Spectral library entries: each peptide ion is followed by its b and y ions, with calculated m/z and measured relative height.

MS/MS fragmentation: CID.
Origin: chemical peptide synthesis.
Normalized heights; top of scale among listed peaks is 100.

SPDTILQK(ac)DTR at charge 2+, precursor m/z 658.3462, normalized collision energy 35
* 276.1666=23 "y2"
* 300.1190=7 "b3"
* 391.1936=11 "y3"
* 401.1667=11 "b4"
* 514.2507=20 "b5"
* 561.2991=28 "y4"
* 566.3038=2 "y9++"
* 614.8303=7 "y10++"
* 627.3348=16 "b6"
* 689.3577=51 "y5"
* 755.3934=9 "b7"
* 802.4418=100 "y6"
* 915.5258=21 "y7"
* 925.4989=8 "b8"
* 1016.5735=12 "y8"
* 1040.5259=23 "b9"
* 1131.6005=6 "y9"
* 1141.5735=4 "b10"

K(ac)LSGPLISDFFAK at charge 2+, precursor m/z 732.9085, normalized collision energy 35
* 284.1969=18 "b2"
* 365.2183=5 "y3"
* 371.2289=18 "b3"
* 428.2504=5 "b4"
* 512.2867=8 "y4"
* 519.2869=2 "y9++"
* 547.7977=1 "y10++"
* 550.8030=2 "b10++"
* 591.3137=1 "y11++"
* 627.3137=7 "y5"
* 638.3872=6 "b6"
* 647.8557=1 "y12++"
* 659.8557=2 "b12++"
* 714.3457=61 "y6"
* 751.4713=17 "b7"
* 827.4298=16 "y7"
* 838.5033=3 "b8"
* 940.5139=3 "y8"
* 953.5302=8 "b9"
* 1037.5667=44 "y9"
* 1094.5880=40 "y10"
* 1100.5986=3 "b10"
* 1181.6201=100 "y11"
* 1247.6670=3 "b11"
* 1294.7042=5 "y12"
* 1318.7042=8 "b12"

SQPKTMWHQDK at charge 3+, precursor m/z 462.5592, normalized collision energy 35
* 216.0979=13 "b2"
* 390.1983=1 "y3"
* 441.2456=1 "b4"
* 527.2573=3 "y4"
* 537.2635=1 "y8++"
* 585.7899=100 "y9++"
* 620.2824=8 "b10++"
* 713.3365=1 "y5"
* 945.4247=3 "y7"

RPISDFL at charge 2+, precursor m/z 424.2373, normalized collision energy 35
* 132.1019=17 "y1"
* 254.1611=10 "b2"
* 279.1703=12 "y2"
* 358.6899=23 "b6++"
* 367.2452=13 "b3"
* 394.1973=2 "y3"
* 454.2773=4 "b4"
* 481.2293=5 "y4"
* 569.3042=24 "b5"
* 594.3134=6 "y5"
* 716.3726=100 "b6"

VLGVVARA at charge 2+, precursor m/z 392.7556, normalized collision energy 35
* 213.1598=39 "b2"
* 270.1812=4 "b3"
* 317.1932=4 "y3"
* 343.2214=3 "y7++"
* 348.2318=8 "b7++"
* 369.2496=22 "b4"
* 416.2616=32 "y4"
* 468.3181=3 "b5"
* 515.3300=4 "y5"
* 572.3515=100 "y6"
* 685.4355=3 "y7"
* 695.4563=1 "b7"

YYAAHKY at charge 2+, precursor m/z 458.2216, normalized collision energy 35
* 182.0812=12 "y1"
* 295.1583=2 "y5++"
* 310.1761=11 "y2"
* 327.1339=29 "b2"
* 367.6847=13 "b6++"
* 376.6899=15 "y6++"
* 398.1711=10 "b3"
* 447.2350=11 "y3"
* 518.2722=16 "y4"
* 589.3093=100 "y5"
* 606.2671=8 "b5"
* 734.3621=19 "b6"
* 752.3726=17 "y6"

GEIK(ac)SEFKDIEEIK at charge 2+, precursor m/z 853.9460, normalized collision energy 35
* 260.1969=13 "y2"
* 300.1554=5 "b3"
* 389.2395=8 "y3"
* 470.2609=11 "b4"
* 481.2531=2 "b8++"
* 518.2820=14 "y4"
* 538.7666=4 "b9++"
* 557.2930=4 "b5"
* 575.8032=1 "y9++"
* 595.3086=3 "b10++"
* 619.3192=2 "y10++"
* 631.3661=48 "y5"
* 659.8299=5 "b11++"
* 686.3356=6 "b6"
* 704.3719=47 "y11++"
* 724.3512=18 "b12++"
* 746.3931=30 "y6"
* 760.9139=100 "y12++"
* 780.8932=3 "b13++"
* 825.4352=5 "y13++"
* 833.4039=12 "b7"
* 874.4880=20 "y7"
* 961.4989=4 "b8"
* 1021.5565=44 "y8"
* 1076.5259=56 "b9"
* 1150.5990=30 "y9"
* 1189.6100=27 "b10"
* 1237.6311=97 "y10"
* 1318.6525=28 "b11"
* 1407.7366=14 "y11"
* 1447.6951=58 "b12"
* 1520.8207=1 "y12"
* 1560.7792=27 "b13"

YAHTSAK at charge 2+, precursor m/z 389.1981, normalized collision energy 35
* 147.1128=10 "y1"
* 218.1499=2 "y2"
* 235.1077=21 "b2"
* 272.1479=100 "y5++"
* 305.1819=4 "y3"
* 307.6665=12 "y6++"
* 316.1454=4 "b6++"
* 372.1666=34 "b3"
* 406.2296=30 "y4"
* 473.2143=5 "b4"
* 543.2885=45 "y5"
* 614.3256=12 "y6"
* 631.2834=4 "b6"